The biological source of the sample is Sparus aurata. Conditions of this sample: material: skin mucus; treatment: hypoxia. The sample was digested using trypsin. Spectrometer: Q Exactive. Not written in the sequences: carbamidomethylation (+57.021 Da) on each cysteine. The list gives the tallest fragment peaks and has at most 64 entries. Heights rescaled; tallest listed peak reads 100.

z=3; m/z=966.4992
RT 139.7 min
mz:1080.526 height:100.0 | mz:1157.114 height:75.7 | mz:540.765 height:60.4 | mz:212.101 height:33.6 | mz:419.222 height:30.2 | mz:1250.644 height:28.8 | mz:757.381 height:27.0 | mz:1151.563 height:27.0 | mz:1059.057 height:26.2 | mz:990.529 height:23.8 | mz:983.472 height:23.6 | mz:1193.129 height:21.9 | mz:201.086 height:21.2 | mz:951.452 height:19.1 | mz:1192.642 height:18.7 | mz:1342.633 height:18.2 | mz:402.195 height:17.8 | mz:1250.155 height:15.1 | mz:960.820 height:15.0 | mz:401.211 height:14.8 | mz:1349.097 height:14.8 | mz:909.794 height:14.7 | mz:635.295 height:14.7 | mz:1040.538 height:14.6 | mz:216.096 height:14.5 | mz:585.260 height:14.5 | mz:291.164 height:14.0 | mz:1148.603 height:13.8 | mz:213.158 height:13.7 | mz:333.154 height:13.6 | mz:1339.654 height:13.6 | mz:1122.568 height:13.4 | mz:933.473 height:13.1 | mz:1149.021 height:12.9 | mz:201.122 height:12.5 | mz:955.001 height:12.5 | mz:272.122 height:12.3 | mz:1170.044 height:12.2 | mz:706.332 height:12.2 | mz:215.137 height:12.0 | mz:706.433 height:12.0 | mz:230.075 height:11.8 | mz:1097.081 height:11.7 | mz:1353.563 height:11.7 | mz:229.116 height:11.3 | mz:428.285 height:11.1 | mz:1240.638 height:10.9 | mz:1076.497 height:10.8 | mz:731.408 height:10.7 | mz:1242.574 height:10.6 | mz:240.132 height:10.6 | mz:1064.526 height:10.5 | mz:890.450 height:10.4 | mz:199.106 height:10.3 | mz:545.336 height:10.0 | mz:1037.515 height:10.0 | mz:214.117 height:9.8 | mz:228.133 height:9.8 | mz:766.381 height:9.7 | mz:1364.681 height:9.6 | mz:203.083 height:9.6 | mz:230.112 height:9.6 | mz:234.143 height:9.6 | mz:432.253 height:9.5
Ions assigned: 234.143 = y2; 291.164 = y3; 401.211 = y4-18; 402.195 = y4-17; 419.222 = y4; 585.260 = b6; 635.295 = y6; 706.332 = y7; 890.450 = y9; 909.794 = y26(3+); 933.473 = y27(3+); 955.001 = y18(2+); 960.820 = precursor-17(3+); 990.529 = y19(2+); 1037.515 = y10; 1059.057 = y20(2+); 1148.603 = y22-17(2+); 1157.114 = y22(2+); 1192.642 = y23(2+); 1240.638 = b12-18
Possible peptides:
  VANDNAPVHALRPGFLSTFALATDQGSK (fairly high)
Theoretical neutral mass: 2896.4832 Da
Intensity explained: 33%
Protein: Late endosomal/lysosomal adaptor, MAPK and MTOR activator 3 (LAMTOR3, A0A671X5M4)
Location: 35-62
Species: Sparus aurata
Residues whose order the peaks leave open: N3-N5, P7-V8, L11-T18, A20-L21, T23-D24, S27-K28